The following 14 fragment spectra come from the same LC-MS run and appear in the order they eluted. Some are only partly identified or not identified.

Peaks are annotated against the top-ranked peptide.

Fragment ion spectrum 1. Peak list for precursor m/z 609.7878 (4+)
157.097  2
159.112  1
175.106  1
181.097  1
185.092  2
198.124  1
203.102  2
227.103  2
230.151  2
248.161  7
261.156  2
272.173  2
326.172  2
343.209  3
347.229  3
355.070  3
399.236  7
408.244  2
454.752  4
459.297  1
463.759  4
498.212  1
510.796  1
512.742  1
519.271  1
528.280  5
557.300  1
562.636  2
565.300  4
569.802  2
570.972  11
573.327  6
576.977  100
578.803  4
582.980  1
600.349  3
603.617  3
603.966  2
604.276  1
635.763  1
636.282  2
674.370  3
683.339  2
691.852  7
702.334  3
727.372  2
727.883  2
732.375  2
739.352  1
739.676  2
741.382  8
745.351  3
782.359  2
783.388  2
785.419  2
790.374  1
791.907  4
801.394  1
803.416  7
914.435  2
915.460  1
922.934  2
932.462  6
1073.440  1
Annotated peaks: none made
ID: no reliable match

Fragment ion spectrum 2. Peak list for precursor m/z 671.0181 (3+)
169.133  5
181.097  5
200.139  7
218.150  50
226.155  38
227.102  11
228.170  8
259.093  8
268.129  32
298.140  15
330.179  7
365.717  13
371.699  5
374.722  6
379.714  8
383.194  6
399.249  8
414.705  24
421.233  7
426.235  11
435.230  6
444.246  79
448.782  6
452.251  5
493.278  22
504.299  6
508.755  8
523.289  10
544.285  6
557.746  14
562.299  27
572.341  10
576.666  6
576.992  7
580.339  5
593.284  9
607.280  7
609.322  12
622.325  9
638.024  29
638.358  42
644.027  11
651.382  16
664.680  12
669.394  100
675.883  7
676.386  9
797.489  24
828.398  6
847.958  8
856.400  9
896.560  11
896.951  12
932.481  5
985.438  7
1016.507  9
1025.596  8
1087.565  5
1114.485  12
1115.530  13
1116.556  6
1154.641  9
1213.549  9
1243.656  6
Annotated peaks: none made
ID: not identified

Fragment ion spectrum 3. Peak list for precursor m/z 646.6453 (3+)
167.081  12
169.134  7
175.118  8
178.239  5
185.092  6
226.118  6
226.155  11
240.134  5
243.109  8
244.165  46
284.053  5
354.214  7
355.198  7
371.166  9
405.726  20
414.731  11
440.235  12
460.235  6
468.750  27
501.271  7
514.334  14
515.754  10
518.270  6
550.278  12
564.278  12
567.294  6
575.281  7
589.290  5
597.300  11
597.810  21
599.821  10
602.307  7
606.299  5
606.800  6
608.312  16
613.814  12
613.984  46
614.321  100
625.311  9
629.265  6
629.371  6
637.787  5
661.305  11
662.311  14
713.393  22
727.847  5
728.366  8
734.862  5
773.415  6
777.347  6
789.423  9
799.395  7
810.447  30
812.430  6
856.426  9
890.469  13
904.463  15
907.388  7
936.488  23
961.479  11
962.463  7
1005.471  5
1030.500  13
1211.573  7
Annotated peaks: 614.321 is y5+ | 244.165 is y2+ | 613.984 is precursor-H3PO4+++ | 810.447 is y7+ | 468.750 is y9-H3PO4++ | 936.488 is y9-H3PO4+ | 713.393 is y6+ | 405.726 is y7++ | 904.463 is b9+ | 514.334 is b5+ | 1030.500 is b11-H3PO4+ | 564.278 is b12-H3PO4++ | 440.235 is y8-H3PO4++ | 613.814 is b13-H3PO4++ | 597.300 is y5-NH3+ | 961.479 is b10+ | 226.155 is y2-H2O+ | 515.754 is b11-H3PO4++ | 856.426 is y17-H3PO4++ | 371.166 is int(NQQ) | 243.109 is int(NQ) | 1211.573 is y12-H3PO4+ | 354.214 is y3-H2O+ | 355.198 is y3-NH3+ | 773.415 is b8+ | 606.800 is y12-H3PO4++ iso1 | 226.118 is int(QP) | 734.862 is b15-H3PO4++ | 606.299 is y12-H3PO4++
ID: KGSLKN[Deamidated]GSMGS[Phospho]PVNQQPK, 90%
Formula: C77H133N24O30PS | Protein match: Protein FAM219A (Fam219a, Q9D772) | Residues: 34-51 | Protein's organism: Mus musculus

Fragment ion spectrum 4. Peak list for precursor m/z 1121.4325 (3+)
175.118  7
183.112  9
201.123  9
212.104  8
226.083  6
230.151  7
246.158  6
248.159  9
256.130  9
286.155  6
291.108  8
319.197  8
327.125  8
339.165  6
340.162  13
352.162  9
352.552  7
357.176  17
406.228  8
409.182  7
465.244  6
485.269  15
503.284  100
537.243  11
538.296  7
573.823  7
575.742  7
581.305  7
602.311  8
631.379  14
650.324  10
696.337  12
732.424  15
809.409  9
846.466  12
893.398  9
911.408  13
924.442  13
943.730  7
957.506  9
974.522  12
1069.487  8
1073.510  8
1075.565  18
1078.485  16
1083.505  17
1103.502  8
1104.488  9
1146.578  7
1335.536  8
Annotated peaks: 503.284 is y5+ | 1075.565 is y10+ | 357.176 is int(LQD) | 485.269 is y5-H2O+ | 732.424 is y7+ | 631.379 is y6+ | 340.162 is int(PGGQ) | 846.466 is y8+ | 974.522 is y9+ | 537.243 is b7-H3PO4+ | 650.324 is b8-H3PO4+ | 256.130 is int(PSA) | 248.159 is y2+ | 957.506 is y9-NH3+ | 1104.488 is b11+ | 352.162 is b5-H3PO4+ | 893.398 is b10-H3PO4+ | 212.104 is int(GPG) | 602.311 is y12++ | 319.197 is y3+ | 406.228 is y4+ | 538.296 is y10++ | 581.305 is int(PGGQLQ) | 409.182 is b6-H3PO4+ | 230.151 is y2-H2O+
ID: GT[Phospho]GPGGQLQDLDC[Carbamidomethyl]S[Phospho]SS[Phospho]DDEGATQNTKPSATK, 25%; GT[Phospho]GPGGQLQDLDC[Carbamidomethyl]SS[Phospho]S[Phospho]DDEGATQNTKPSATK, 25%; GT[Phospho]GPGGQLQDLDC[Carbamidomethyl]S[Phospho]S[Phospho]SDDEGATQNTKPSATK, 25%; GTGPGGQLQDLDC[Carbamidomethyl]S[Phospho]S[Phospho]S[Phospho]DDEGATQNTKPSATK, 15%
The site of the modification is ambiguous.
Protein match: Signal recognition particle receptor subunit alpha (Srpra, Q9DBG7) | Residues: 282-312 | Protein's organism: Mus musculus

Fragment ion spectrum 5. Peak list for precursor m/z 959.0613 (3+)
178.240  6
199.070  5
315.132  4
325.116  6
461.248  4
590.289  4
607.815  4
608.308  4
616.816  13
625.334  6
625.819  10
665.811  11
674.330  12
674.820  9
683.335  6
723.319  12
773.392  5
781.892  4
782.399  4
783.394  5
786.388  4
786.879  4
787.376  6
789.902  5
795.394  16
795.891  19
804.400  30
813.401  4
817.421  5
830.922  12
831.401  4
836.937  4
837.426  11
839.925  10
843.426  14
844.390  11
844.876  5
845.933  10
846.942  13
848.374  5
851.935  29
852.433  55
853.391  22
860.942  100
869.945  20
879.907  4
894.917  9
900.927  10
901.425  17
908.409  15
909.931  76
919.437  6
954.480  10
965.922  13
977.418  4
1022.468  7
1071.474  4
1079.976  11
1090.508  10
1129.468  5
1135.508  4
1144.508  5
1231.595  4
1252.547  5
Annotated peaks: 908.409 is y17-H3PO4++ | 965.922 is y18-H3PO4++ | 844.390 is y15-H3PO4++ | 1079.976 is y20-H3PO4++ | 1090.508 is y9+ | 1022.468 is y19-H3PO4++ | 199.070 is b2-H2O+ | 848.374 is y7+ | 977.418 is y8+ | 590.289 is y5+ | 461.248 is y4+ | 879.907 is y16-H3PO4++
ID: ESGSEQDLDGAGERAS[Phospho]DLEEEENATR picked at isotope +1, 90%
Formula: C108H173N34O56P | Protein match: Zinc finger CCCH domain-containing protein 18 (Zc3h18, Q0P678) | Residues: 30-55 | Protein's organism: Mus musculus

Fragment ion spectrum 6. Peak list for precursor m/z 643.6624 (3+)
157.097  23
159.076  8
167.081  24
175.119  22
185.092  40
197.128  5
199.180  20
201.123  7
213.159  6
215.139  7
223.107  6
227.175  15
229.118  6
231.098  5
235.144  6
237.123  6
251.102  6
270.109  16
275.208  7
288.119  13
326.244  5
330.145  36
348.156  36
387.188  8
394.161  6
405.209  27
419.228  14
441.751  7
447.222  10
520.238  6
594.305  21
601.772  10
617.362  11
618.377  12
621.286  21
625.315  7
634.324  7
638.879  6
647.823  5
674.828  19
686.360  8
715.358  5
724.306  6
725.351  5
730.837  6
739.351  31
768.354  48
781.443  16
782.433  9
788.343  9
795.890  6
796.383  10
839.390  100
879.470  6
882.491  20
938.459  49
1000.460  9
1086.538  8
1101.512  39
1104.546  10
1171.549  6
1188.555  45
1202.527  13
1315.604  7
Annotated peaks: 270.109 is b3-H2O+ | 1202.527 is y11+ | 288.119 is b3+ | 617.362 is y6+ | 601.772 is y11++ | 1104.546 is y11-H3PO4+ | 159.076 is b2+ | 387.188 is b4+ | 275.208 is y2+ | 1315.604 is y12+
ID: GTEVIIITTDTS[Phospho]PSGTKK picked at isotope +1, 40%; GTEVIIITTDT[Phospho]SPSGTKK picked at isotope +1, 10%; GTEVIIITT[Phospho]DTSPSGTKK picked at isotope +1, 10%; GTEVIIIT[Phospho]TDTSPSGTKK picked at isotope +1, 5%
The site of the modification is ambiguous.

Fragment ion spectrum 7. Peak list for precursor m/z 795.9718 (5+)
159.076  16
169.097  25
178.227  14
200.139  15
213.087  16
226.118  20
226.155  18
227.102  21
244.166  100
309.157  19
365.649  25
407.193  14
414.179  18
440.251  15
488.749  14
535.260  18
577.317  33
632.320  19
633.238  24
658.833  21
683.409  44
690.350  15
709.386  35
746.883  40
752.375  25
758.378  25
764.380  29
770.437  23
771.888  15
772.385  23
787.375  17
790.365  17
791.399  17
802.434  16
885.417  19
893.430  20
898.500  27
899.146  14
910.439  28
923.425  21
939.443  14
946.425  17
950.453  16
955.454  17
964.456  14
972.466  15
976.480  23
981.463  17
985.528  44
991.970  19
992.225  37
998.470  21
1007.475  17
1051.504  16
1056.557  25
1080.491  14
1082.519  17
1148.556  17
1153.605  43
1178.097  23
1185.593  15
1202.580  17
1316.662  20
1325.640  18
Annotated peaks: 244.166 is y2+ | 985.528 is y11+ | 683.409 is y7+ | 1153.605 is y13+ | 577.317 is y13++ | 898.500 is y10+ | 1056.557 is y12+ | 365.649 is b7-H3PO4++ | 633.238 is b6-H3PO4+ | 770.437 is y8+ | 226.118 is int(PGA) | 226.155 is y2-H2O+ | 414.179 is b8-H3PO4++ | 690.350 is y15++ | 440.251 is int(PGATI) | 407.193 is int(PPPD)
ID: GNKS[Phospho]PS[Phospho]PPPDGSPAATPEIRVNHEPEPASGASPGATIPK picked at isotope +1, 40%; GNKS[Phospho]PSPPPDGS[Phospho]PAATPEIRVN[Deamidated]HEPEPASGASPGATIPK, 35%

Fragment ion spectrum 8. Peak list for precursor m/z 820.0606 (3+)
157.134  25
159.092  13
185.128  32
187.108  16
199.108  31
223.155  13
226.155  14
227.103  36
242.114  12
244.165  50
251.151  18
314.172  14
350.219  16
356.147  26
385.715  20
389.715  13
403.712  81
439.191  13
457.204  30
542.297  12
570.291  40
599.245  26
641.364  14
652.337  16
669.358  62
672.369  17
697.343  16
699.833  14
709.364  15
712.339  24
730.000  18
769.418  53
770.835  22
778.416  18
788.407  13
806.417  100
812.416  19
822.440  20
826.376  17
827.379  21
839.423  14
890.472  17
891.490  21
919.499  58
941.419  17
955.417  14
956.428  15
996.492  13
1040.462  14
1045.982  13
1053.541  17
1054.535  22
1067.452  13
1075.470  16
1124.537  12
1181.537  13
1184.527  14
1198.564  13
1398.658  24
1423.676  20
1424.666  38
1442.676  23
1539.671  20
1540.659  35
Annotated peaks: 806.417 is b8+ | 403.712 is b8++ | 669.358 is b7+ | 919.499 is b9+ | 244.165 is y2+ | 570.291 is b6+ | 457.204 is b5+ | 356.147 is int(PEE) | 599.245 is y5+ | 712.339 is y6+ | 1539.671 is y13+ | 826.376 is y7+ | 350.219 is int(LVH) | 652.337 is b7-NH3+ | 956.428 is y8+ iso1 | 1184.527 is y10+ | 955.417 is y8+ | 226.155 is y2-H2O+ | 641.364 is a7+ | 788.407 is b8-H2O+ | 439.191 is b5-H2O+ | 242.114 is b3+ | 542.297 is a6+
ID: PGSSQLVHIPEETQENISTS[Phospho]PK, 70%; PGSSQLVHIPEETQENIS[Phospho]TSPK, 20%; PGSSQLVHIPEETQENIST[Phospho]SPK, 5%
The site of the modification is ambiguous.
Protein match: Phospholipid phosphatase-related protein type 4 (Plppr4, Q7TME0) | Residues: 530-551 | Protein's organism: Mus musculus

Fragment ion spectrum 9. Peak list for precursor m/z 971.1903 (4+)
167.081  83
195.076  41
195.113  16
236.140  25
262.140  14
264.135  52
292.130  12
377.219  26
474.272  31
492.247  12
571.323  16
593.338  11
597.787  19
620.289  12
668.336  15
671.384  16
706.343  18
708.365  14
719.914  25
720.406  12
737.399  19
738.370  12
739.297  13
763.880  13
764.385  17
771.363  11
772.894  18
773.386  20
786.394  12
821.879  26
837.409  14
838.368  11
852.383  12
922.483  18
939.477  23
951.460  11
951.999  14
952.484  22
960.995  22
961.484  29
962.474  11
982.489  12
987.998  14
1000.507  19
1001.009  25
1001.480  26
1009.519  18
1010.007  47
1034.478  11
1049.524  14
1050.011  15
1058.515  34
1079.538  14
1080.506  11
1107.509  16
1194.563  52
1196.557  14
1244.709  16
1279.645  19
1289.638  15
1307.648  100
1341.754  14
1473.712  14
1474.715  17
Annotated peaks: 1307.648 is b11+ | 1194.563 is b10+ | 1058.515 is y19-H3PO4++ | 821.879 is y14++ | 597.787 is b10++ | 772.894 is y14-H3PO4++ | 1474.715 is b13-H3PO4+ iso1 | 1107.509 is y19++ | 1289.638 is b11-H2O+ | 262.140 is y2+ | 1079.538 is b9+ | 1473.712 is b13-H3PO4+ | 837.409 is b7+ | 708.365 is b6+ | 982.489 is y8+ | 620.289 is y5+ | 593.338 is b5+
ID: VKEVHDELEDLPS[Phospho]PPPPLS[Phospho]PPPTTS[Phospho]PHKQTEDK, 70%; VKEVHDELEDLPS[Phospho]PPPPLS[Phospho]PPPTT[Phospho]SPHKQTEDK, 10%; VKEVHDELEDLPS[Phospho]PPPPLS[Phospho]PPPT[Phospho]TSPHKQTEDK, 10%
The site of the modification is ambiguous.
Protein match: Gephyrin (Gphn, Q8BUV3) | Residues: 176-208 | Protein's organism: Mus musculus

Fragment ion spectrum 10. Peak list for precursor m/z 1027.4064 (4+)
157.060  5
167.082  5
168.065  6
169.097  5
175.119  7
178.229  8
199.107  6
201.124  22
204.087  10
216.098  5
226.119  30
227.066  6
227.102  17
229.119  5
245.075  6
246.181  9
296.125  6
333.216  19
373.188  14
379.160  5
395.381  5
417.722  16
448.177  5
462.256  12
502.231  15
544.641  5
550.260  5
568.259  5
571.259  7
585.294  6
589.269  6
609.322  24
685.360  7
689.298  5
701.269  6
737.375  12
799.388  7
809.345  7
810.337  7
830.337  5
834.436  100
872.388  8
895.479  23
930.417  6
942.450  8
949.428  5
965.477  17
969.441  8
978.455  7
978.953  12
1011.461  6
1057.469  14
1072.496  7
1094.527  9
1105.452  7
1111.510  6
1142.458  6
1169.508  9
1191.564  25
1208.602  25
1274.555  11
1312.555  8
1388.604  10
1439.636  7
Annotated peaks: 834.436 is y7+ | 226.119 is int(PQ) | 1191.564 is y10+ | 609.322 is y5+ | 201.124 is a2+ | 333.216 is y3+ | 227.102 is int(PE) | 965.477 is y8+ | 417.722 is y7++ | 502.231 is int(PQFE) | 1057.469 is b10+ | 373.188 is int(PQF) | 462.256 is y4+ | 737.375 is y6+ | 1094.527 is y9+ | 1169.508 is b11-NH3+ | 246.181 is y2+ | 942.450 is b9+ | 1312.555 is b13-H3PO4+ | 810.337 is y13++ | 685.360 is b7+ | 199.107 is b4-NH3++ | 227.066 is int(ED-H2O) | 245.075 is int(ED) | 216.098 is int(SQ) | 229.119 is b2+
ID: DLKGPSSQEDES[Phospho]GGLEDS[Phospho]PDRGAC[Carbamidomethyl]ST[Phospho]PEMPQFESVK, 40%; DLKGPSSQEDES[Phospho]GGLEDS[Phospho]PDRGAC[Carbamidomethyl]S[Phospho]TPEMPQFESVK, 20%; DLKGPSSQEDESGGLEDS[Phospho]PDRGAC[Carbamidomethyl]S[Phospho]T[Phospho]PEMPQFESVK, 20%; DLKGPSSQEDES[Phospho]GGLEDSPDRGAC[Carbamidomethyl]S[Phospho]T[Phospho]PEMPQFESVK, 10%
The site of the modification is ambiguous.

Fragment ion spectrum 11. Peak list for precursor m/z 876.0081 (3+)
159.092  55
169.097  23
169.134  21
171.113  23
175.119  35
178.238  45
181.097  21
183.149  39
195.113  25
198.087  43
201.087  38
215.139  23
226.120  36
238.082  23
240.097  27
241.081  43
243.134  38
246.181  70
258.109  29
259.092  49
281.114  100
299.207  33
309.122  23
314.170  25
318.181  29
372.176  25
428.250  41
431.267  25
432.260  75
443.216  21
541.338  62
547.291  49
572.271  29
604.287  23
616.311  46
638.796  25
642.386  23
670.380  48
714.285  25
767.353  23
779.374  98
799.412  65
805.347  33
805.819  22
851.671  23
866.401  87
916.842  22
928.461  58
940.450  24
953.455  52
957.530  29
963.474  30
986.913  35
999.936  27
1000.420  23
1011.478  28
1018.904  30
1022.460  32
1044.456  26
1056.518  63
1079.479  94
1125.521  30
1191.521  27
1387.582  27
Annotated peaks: 779.374 is y6-H3PO4+ | 866.401 is y7-H3PO4+ | 432.260 is y3+ | 246.181 is y2+ | 799.412 is b7+ | 1056.518 is b9+ | 541.338 is b5+ | 928.461 is b8+ | 159.092 is immonium W | 547.291 is y4+ | 670.380 is b6+ | 616.311 is y5-H3PO4+ | 428.250 is b4+ | 299.207 is b3+ | 372.176 is int(ELE) | 314.170 is int(AEL) | 714.285 is y5+ | 642.386 is a6+ | 443.216 is int(AELE)
ID: KVAELEEEQSQGS[Phospho]S[Phospho]SYS[Phospho]DWVK, 50%; KVAELEEEQS[Phospho]QGS[Phospho]SSYS[Phospho]DWVK, 25%; KVAELEEEQS[Phospho]QGSS[Phospho]SYS[Phospho]DWVK, 15%
The site of the modification is ambiguous.
Protein match: Microtubule-associated protein 1A (Map1a, Q9QYR6) | Residues: 105-125 | Protein's organism: Mus musculus

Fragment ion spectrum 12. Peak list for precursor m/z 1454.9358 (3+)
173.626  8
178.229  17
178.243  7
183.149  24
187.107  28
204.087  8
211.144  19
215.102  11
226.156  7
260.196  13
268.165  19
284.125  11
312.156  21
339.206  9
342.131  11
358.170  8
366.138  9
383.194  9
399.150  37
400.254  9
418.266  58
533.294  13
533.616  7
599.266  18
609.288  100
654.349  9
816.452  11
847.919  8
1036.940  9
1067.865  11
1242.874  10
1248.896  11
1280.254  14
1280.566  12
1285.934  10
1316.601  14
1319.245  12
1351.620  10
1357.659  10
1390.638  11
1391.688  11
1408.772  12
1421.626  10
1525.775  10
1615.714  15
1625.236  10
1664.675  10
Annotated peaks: none made
ID: unassigned

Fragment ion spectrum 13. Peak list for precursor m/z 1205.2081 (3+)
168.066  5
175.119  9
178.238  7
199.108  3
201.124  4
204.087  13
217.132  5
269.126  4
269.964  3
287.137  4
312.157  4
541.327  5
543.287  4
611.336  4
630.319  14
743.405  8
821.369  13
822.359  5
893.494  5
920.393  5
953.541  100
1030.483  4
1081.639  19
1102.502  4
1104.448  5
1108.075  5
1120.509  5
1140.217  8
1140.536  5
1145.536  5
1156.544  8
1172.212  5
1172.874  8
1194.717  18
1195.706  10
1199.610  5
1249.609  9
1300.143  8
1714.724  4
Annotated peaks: none made
ID: unassigned

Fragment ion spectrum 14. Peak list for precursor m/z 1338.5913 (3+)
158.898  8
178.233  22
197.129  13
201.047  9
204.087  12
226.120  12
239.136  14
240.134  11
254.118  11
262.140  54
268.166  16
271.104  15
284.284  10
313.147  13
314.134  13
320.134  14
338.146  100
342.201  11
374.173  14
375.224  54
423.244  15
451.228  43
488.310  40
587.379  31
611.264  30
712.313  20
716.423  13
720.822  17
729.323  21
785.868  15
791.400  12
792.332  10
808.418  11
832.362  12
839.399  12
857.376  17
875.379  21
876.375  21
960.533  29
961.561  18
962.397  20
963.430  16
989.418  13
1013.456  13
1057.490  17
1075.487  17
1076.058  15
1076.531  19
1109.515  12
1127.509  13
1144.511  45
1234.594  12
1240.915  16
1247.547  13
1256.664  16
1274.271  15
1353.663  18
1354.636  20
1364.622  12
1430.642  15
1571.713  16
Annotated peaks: 338.146 is b3+ | 375.224 is y3+ | 262.140 is y2+ | 1144.511 is b10-H3PO4+ | 451.228 is b4+ | 488.310 is y4+ | 587.379 is y5+ | 611.264 is b5+ | 960.533 is y8+ | 729.323 is b13-H3PO4++ | 876.375 is b7+ iso1 | 875.379 is b7+ | 712.313 is b6+ | 962.397 is b8+ | 1057.490 is b9-H2O+ | 1075.487 is b9+ | 857.376 is b7-H2O+ | 268.166 is int(PVA) | 785.868 is b14-H3PO4++ | 423.244 is y7-H2O++ | 320.134 is b3-H2O+ | 374.173 is int(PFE) | 314.134 is int(PSE) | 1247.547 is b22++ | 716.423 is y6+ | 197.129 is int(PV) | 1109.515 is y9-H2O+ | 226.120 is b4++ | 342.201 is int(EVI)
ID: AEHIC[Carbamidomethyl]TYSLS[Phospho]PSELPVASVEKDS[Phospho]PES[Phospho]PFEVIIDK, 60%; AEHIC[Carbamidomethyl]TYSLS[Phospho]PSELPVAS[Phospho]VEKDSPES[Phospho]PFEVIIDK, 20%; AEHIC[Carbamidomethyl]TYSLSPS[Phospho]ELPVASVEKDS[Phospho]PES[Phospho]PFEVIIDK, 5%; AEHIC[Carbamidomethyl]TYSLS[Phospho]PSELPVAS[Phospho]VEKDS[Phospho]PESPFEVIIDK, 5%
The site of the modification is ambiguous.
Protein match: Reticulon-3 (Rtn3, Q9ES97) | Residues: 208-241 | Protein's organism: Mus musculus

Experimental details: Sample origin: Mus musculus. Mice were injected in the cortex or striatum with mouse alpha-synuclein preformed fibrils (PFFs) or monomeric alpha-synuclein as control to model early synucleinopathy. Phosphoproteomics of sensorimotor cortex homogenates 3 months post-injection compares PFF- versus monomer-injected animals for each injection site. The sample: strain: C57; material: sensorimotor cortex homogenate; treatment: monomeric alpha-synuclein (control); time: 3 months post-injection; extract: phosphopeptide enrichment (PolyMAC). Proteins were proteolysed with trypsin. The instrument was Orbitrap Fusion Lumos, and the fragmentation method was HCD.